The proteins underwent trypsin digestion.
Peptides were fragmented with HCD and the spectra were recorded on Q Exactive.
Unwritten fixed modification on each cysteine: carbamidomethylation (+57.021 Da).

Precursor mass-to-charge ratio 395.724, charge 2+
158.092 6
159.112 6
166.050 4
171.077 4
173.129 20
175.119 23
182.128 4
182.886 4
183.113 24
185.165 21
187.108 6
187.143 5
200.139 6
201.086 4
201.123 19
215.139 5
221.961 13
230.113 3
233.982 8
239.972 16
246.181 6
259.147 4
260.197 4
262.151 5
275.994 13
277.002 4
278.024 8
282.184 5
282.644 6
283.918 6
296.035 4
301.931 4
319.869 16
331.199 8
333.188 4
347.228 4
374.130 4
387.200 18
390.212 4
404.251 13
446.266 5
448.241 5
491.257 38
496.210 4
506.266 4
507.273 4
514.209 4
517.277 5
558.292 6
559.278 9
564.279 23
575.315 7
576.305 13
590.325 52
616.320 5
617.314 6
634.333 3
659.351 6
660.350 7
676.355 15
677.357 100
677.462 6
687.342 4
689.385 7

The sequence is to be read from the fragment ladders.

A neutral mass of 789.433 Da follows from the precursor at m/z 395.724 with charge 2+.

Starting from water plus a proton (19.018), the y series reads from the C-terminus:
y1 175.119: +156.101 = R
y2 262.151: +87.032 = S
y3 390.212: +128.061 = Q
y4 491.257: +101.045 = T
y5 590.325: +99.068 = V
y6 677.357: +87.032 = S
The whole peptide (MH+) lies 113.08 above the last y ion, matching L/I

The spectrum is assigned to ISVTQSR, calculated mass 789.434 Da. The steps do not tell L from I, so the letters chosen there are not shown by the ladders.

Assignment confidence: 99%
Peak assignments: y6 = 677.357; y5 = 590.325; y4 = 491.257; b2-H2O = 183.113; y1 = 175.119; a2 = 173.129; b2 = 201.123; y6-H2O = 659.351; y1-NH3 = 158.092; SV internal = 187.108; SV-CO internal = 159.112; y2 = 262.151; b3-H2O = 282.184; y3 = 390.212; TQ internal = 230.113